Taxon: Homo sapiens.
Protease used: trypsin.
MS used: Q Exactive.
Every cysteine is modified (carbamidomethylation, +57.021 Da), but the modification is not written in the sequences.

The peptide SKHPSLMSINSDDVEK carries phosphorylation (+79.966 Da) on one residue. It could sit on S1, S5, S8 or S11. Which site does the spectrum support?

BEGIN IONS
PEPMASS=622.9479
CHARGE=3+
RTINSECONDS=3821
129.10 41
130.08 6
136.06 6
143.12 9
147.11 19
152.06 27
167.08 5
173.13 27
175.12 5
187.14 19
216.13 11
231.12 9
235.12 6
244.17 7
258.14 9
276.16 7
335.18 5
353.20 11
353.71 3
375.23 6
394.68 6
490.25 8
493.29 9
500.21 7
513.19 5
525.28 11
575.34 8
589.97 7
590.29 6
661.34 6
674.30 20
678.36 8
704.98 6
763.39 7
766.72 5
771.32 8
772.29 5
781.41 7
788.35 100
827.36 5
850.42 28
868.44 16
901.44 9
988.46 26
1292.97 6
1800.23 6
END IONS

The modification is located at S11, i.e. SKHPSLMSINS[Phospho]DDVEK. There is a fit between y8^2+ at 500.21, y6 at 772.29 and b8 at 868.44 and S11, and none between y8^2+ at 500.21, y6 at 772.29 and b8 at 868.44 and S8. Supporting ion data: y8^2+ at 500.21, b7 at 781.41 and b8 at 868.44. Fit: S11, not S5. On the basis of b2 at 216.13, b7 at 781.41 and b8 at 868.44, the site that fits is S11, not S1.

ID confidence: 99%
Peak labels: 147.11 [y1] | 276.16 [y2] | 375.23 [y3] | 490.25 [y4] | 772.29 [y6] | 500.21 [y8^2+] | 216.13 [b2] | 781.41 [b7] | 868.44 [b8] | 129.10 [y1-18] | 258.14 [y2-18] | 674.30 [y6-98] | 788.35 [y7-98] | 394.68 [y7-98^2+] | 901.44 [y8-98] | 988.46 [y9-98] | 335.18 [b3-18] | 763.39 [b7-18] | 850.42 [b8-18] | 590.29 [precursor-98^3+] | 235.12 [HP internal]